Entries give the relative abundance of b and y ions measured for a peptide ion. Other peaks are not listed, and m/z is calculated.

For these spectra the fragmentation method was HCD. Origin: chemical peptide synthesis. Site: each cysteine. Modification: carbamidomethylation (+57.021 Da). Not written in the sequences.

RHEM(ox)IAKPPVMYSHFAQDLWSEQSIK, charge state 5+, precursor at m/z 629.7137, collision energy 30
  147.11[134] <y1>
  260.20[45] <y2>
  285.63[30] <b4++>
  342.17[45] <b5++>
  346.18[30] <y6++>
  347.23[75] <y3>
  439.22[45] <y7++>
  441.73[30] <b7++>
  475.29[75] <y4>
  490.26[104] <b8++>
  559.27[45] <y14+++>
  565.28[149] <b14+++>
  588.32[90] <b10++>
  604.33[194] <y5>
  614.30[179] <b15+++>
  637.98[119] <b16+++>
  680.67[90] <b17+++>
  683.33[75] <b5>
  691.36[1000] <y6>
  719.01[1000] <b18+++>
  726.36[75] <y12++>
  754.37[194] <b6>
  756.71[30] <b19+++>
  778.89[104] <b13++>
  838.41[45] <y14++>
  847.42[179] <b14++>
  877.44[433] <y7>
  882.46[284] <b7>
  920.95[75] <b15++>
  990.53[30] <y8>
  1078.01[45] <b18++>

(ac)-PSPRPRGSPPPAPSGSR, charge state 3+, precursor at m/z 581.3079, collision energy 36
  175.12[720] <y1>
  227.10[160] <b2>
  252.13[90] <y5++>
  319.17[40] <y3>
  336.18[70] <y7++>
  367.21[180] <b6++>
  384.70[290] <y8++>
  395.72[60] <b7++>
  406.20[60] <y4>
  433.23[250] <y9++>
  439.24[320] <b8++>
  480.26[90] <b4>
  487.76[80] <b9++>
  503.26[470] <y5>
  505.26[30] <y11++>
  536.29[130] <b10++>
  574.29[190] <y6>
  584.81[100] <b11++>
  620.33[400] <b12++>
  631.83[180] <y13++>
  671.35[1000] <y7>
  712.38[90] <b14++>
  740.89[150] <b15++>
  768.40[500] <y8>
  784.40[180] <b16++>
  801.93[50] <y16++>
  865.45[270] <y9>
  952.48[60] <y10>
  1009.51[120] <y11>

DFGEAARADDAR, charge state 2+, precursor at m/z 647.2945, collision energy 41
  175.12[280] <y1>
  246.16[1000] <y2>
  263.10[90] <b2>
  320.12[80] <b3>
  361.18[90] <y3>
  423.21[40] <y8++>
  449.17[50] <b4>
  589.78[70] <y11++>
  818.38[80] <b8>
  933.41[180] <b9>
  1048.43[160] <b10>